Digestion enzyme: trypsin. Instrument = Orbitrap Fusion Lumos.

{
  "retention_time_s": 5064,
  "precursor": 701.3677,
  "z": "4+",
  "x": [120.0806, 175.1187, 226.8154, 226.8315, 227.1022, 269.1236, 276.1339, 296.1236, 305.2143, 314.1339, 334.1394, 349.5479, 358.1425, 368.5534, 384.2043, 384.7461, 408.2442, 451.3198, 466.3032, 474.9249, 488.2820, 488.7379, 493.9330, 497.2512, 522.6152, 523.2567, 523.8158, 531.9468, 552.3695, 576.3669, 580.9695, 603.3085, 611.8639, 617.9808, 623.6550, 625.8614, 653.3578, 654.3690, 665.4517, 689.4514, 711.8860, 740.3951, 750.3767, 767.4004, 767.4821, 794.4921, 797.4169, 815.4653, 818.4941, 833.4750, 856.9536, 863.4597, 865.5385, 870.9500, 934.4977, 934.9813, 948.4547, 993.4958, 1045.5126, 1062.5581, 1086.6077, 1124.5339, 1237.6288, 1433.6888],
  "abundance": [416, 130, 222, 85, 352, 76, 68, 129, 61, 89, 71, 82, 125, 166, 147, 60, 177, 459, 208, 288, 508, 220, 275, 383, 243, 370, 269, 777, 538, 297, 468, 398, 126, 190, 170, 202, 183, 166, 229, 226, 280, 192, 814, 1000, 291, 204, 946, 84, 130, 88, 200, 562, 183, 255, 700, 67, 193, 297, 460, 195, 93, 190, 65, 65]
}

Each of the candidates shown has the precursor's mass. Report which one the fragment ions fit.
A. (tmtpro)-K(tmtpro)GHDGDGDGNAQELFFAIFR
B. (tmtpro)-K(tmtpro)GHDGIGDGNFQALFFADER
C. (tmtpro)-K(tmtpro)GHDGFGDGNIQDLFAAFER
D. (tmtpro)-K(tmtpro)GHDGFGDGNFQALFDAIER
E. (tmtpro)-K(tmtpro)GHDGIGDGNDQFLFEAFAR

(tmtpro)-K(tmtpro)GHDGFGDGNFQALFDAIER, listed as D. Matched b and y ions per candidate: 5 for A, 5 for B, 13 for C, 23 for D and 5 for E.

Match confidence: near certain
Fragment annotation: 120.0806 (F immonium); 175.1187 (y1); 276.1339 (FQ internal); 305.2143 (tag ion); 334.1394 (FDA internal); 349.5479 (b4 3+); 368.5534 (b5 3+); 466.3032 (b3 2+); 474.9249 (b8 3+); 488.2820 (y4); 493.9330 (b9 3+); 523.8158 (b4 2+); 531.9468 (b10 3+); 580.9695 (b11 3+); 603.3085 (y5); 623.6550 (b12 3+); 625.8614 (b6 2+); 654.3690 (b7 2+); 711.8860 (b8 2+); 740.3951 (b9 2+); 750.3767 (y6); 797.4169 (b10 2+); 863.4597 (y7); 870.9500 (b11 2+); 934.4977 (y8); 934.9813 (b12 2+); 1062.5581 (y9)